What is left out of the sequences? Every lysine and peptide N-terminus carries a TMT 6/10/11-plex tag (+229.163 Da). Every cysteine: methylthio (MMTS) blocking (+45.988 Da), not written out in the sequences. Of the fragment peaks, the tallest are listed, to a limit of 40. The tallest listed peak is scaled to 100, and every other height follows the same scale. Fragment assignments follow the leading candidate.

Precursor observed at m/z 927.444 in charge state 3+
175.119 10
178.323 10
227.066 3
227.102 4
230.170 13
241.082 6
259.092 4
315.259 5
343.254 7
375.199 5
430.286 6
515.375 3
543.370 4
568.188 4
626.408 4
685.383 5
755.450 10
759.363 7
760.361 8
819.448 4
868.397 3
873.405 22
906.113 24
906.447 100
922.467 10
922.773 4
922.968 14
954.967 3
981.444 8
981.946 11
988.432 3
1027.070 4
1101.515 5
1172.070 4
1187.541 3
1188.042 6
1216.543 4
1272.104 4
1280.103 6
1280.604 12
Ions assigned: 175.119 y1; 230.170 whole tag; 315.259 a1; 343.254 b1; 375.199 y3; 430.286 b2; 515.375 a3; 543.370 b3; 626.408 b4-CH4SO; 755.450 b5-CH4SO; 759.363 y7; 760.361 y13++; 819.448 b5; 868.397 y15++; 873.405 y8; 906.113 precursor-CH4SO+++; 981.444 y17++; 981.946 y17++ isotope; 988.432 y9; 1101.515 y10; 1216.543 y11
Ranking: {"LSLM(+15.99)EPESEFRDIDNPSAEAER": "confident, 99%"}
Mods: oxidation on M4; Chemical formula: C114[13C]4H187N30[15N]O44S; Calculated mass: 2779.3173 Da; Bond coverage: 13 of 21; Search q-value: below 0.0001; From protein: Perilipin-1 (Plin1, Q8CGN5); Protein's organism: Mus musculus; Stretches of unproven order: M4-E5, P6-E7, S8-E9, F10-R11, P16-E19, A20-E21

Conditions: Source species: Mus musculus. Sample conditions: strain: C57BL/6J; material: quadriceps muscle; extract: TiO2 phosphopeptide enrichment (acetyl-lysine flow-through); sex: female; mixed groups: young, aged, aged + Corylin, pooled reference. The protease here was trypsin. Spectrometer: Orbitrap Fusion Lumos.